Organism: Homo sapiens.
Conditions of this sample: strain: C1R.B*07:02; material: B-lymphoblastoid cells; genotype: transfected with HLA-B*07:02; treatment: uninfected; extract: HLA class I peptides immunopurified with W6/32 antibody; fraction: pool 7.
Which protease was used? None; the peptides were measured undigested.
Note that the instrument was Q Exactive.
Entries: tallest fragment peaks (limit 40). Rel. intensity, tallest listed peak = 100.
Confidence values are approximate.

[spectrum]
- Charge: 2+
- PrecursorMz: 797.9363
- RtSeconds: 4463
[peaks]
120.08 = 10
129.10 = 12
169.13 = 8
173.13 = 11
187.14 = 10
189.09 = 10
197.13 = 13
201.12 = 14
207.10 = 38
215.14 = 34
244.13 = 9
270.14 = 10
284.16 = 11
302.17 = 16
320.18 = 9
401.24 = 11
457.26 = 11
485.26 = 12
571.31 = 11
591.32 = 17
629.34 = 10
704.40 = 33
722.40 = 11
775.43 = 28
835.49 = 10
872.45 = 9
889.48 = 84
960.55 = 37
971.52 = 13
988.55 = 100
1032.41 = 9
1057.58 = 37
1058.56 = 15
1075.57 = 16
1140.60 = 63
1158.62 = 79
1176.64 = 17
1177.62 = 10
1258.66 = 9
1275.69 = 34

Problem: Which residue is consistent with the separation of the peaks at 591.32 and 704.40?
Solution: The two peaks differ by 113.08; this matches leucine or isoleucine (L/I), residue mass 113.08.

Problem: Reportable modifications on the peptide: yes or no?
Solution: None.

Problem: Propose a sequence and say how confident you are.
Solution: SLDKFLANVSTVLTS, probability 99%

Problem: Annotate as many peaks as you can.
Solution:
120.08	imm F
173.13	a2
187.14	int LT-CO
189.09	y2-H2O
197.13	int LT-H2O
201.12	b2
207.10	y2
215.14	int LT
244.13	int DK
302.17	y3-H2O
320.18	y3
401.24	y4-H2O
591.32	b5
629.34	b12-H2O++
704.40	b6
775.43	b7
872.45	b8-NH3
889.48	b8
960.55	a9
971.52	b9-NH3
988.55	b9
1057.58	b10-H2O
1058.56	b10-NH3
1075.57	b10
1158.62	b11-H2O
1176.64	b11
1258.66	b12-NH3
1275.69	b12

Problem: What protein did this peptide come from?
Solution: Hemoglobin subunit alpha (HBA, P01966, Bos taurus), residues 125 to 139.